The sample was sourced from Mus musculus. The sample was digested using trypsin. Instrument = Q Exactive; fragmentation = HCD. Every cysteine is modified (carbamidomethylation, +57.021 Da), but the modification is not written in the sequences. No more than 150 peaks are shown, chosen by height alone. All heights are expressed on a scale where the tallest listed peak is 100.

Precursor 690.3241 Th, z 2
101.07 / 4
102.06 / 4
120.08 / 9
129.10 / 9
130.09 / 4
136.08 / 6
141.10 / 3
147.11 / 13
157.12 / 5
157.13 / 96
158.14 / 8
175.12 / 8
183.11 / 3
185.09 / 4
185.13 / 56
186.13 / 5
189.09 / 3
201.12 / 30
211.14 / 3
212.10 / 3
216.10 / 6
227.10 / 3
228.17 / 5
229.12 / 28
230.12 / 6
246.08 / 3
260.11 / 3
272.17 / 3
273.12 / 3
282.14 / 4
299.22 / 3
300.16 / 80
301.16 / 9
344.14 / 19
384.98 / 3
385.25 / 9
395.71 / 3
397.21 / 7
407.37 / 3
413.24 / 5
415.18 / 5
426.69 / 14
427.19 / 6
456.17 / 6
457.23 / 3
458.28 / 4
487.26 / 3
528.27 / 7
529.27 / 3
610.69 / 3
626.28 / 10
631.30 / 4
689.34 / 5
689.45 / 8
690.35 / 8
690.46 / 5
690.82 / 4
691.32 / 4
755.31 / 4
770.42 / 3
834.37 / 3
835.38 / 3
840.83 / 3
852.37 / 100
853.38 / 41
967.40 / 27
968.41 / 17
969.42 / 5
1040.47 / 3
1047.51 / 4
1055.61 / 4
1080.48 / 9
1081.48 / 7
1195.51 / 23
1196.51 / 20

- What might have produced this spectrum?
  ALDLDPENDSYK (confidence 99%)

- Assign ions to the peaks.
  [(147.11, "y1"), (397.21, "y3"), (626.28, "y5"), (755.31, "y6"), (852.37, "y7"), (426.69, "y7(2+)"), (967.40, "y8"), (1080.48, "y9"), (1195.51, "y10"), (185.13, "b2"), (300.16, "b3"), (413.24, "b4"), (528.27, "b5"), (129.10, "y1-H2O"), (130.09, "y1-NH3"), (834.37, "y7-H2O"), (282.14, "b3-H2O"), (157.13, "a2"), (385.25, "a4"), (201.12, "internal LD-CO"), (227.10, "internal PE"), (229.12, "internal LD"), (344.14, "internal DLD"), (456.17, "internal DPEN"), (457.23, "internal LDLD"), (102.06, "Imm-E"), (136.08, "Imm-Y"), (158.14, "a2 iso1"), (186.13, "b2 iso1"), (230.12, "internal LD iso1"), (301.16, "b3 iso1"), (427.19, "y7(2+) iso1"), (529.27, "b5 iso1"), (835.38, "y7-H2O iso1"), (853.38, "y7 iso1"), (968.41, "y8 iso1"), (969.42, "y8 iso2"), (1081.48, "y9 iso1"), (1196.51, "y10 iso1")]

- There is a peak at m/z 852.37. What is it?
  It is y7 at m/z 852.37: the last 7 residues (PENDSYK), charge 1+.

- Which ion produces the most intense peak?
  m/z 852.37 corresponds to y7, i.e. the last 7 residues (PENDSYK), charge 1+.

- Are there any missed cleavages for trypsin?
  None were missed.

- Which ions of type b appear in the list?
  b2, b3, b4 and b5.